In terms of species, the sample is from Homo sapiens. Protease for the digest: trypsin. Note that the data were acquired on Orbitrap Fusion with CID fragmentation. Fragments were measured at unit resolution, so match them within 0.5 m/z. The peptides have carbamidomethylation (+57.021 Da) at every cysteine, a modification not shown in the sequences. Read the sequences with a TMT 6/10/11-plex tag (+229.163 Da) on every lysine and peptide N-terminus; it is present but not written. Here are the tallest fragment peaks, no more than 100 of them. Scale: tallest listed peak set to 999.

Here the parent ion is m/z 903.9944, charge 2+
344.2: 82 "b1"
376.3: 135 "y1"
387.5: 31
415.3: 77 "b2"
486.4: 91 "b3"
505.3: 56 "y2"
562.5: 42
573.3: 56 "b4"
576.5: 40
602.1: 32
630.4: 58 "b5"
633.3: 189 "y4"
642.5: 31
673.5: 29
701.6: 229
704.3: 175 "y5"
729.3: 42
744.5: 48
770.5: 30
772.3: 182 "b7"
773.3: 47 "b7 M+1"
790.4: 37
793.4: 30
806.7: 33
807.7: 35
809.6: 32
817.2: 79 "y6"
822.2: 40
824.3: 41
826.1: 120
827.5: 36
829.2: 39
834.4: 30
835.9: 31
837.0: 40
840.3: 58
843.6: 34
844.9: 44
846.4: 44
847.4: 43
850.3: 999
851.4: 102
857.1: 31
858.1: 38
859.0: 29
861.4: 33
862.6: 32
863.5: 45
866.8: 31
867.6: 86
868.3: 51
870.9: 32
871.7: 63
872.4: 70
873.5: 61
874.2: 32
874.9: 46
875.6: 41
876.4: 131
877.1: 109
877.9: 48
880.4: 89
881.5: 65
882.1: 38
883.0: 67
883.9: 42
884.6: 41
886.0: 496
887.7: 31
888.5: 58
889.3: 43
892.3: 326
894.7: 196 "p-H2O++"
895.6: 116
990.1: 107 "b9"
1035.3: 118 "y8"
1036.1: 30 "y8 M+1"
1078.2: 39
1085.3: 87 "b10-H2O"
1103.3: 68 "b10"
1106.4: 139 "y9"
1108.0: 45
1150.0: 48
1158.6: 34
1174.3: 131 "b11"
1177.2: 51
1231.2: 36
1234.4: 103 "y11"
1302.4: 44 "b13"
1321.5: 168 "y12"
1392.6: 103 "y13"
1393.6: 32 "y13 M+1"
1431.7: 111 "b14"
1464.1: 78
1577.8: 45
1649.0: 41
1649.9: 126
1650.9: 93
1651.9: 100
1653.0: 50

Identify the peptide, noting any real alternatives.
NAASGAAMSLAGAEK - very high, 99%